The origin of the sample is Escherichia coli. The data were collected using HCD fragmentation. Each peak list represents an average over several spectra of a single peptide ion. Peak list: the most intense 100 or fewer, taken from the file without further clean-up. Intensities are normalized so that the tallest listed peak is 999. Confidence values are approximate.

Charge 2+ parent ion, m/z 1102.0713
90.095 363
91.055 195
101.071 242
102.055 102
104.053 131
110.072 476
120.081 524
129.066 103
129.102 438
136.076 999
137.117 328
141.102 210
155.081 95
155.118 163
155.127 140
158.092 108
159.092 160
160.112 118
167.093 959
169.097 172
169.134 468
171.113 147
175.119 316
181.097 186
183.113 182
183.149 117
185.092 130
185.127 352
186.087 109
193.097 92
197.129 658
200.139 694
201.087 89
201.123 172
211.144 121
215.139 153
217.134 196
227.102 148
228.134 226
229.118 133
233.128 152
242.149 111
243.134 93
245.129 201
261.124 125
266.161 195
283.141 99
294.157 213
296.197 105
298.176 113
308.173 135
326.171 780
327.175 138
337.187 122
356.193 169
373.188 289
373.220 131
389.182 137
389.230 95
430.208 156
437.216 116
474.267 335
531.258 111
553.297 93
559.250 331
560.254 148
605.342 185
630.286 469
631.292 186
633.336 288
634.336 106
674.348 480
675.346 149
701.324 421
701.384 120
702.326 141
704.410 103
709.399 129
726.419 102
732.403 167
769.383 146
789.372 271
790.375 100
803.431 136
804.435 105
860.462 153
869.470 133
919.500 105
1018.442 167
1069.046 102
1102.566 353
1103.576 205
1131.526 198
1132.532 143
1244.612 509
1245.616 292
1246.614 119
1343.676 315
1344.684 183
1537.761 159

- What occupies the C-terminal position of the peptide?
  Arginine [R].

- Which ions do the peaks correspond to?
  * 175.12 = y1 +R
* 373.22 = y3 +PT
* 474.27 = y4 +T
* 674.35 = y6 +AE
* 789.37 = y7 +D
* 1018.44 = y9 +ND
* 1131.53 = y10 +L
* 1244.61 = y11 +L
* 1343.68 = y12 +V
* 1537.76 = y13 +H[+57.0215]
* 769.38 = y13(2+)
* 228.13 = b2 +NI
* 553.30 = b5 +PVE
* 860.46 = b7 +LH[+57.0215]
* 158.09 = y1-NH3
* 356.19 = y3-NH3
* 200.14 = a2
* 326.17 = internal PVE
* 437.22 = internal ELH[+57.0215]
* 633.34 = internal PVELH[+57.0215]
* 732.40 = internal PVELH[+57.0215]V
* 102.06 = imm(E)
* 110.07 = imm(H)
* 327.18 = internal PVE M+1
* 634.34 = internal PVELH[+57.0215] M+1
* 675.35 = y6 M+1
* 790.38 = y7 M+1
* 1132.53 = y10 M+1
* 1245.62 = y11 M+1
* 1246.61 = y11 M+2
* 1344.68 = y12 M+1

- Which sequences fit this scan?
  NIPVELH[+57.0215]VLLNDDAETPTR
Assignment confidence: very strong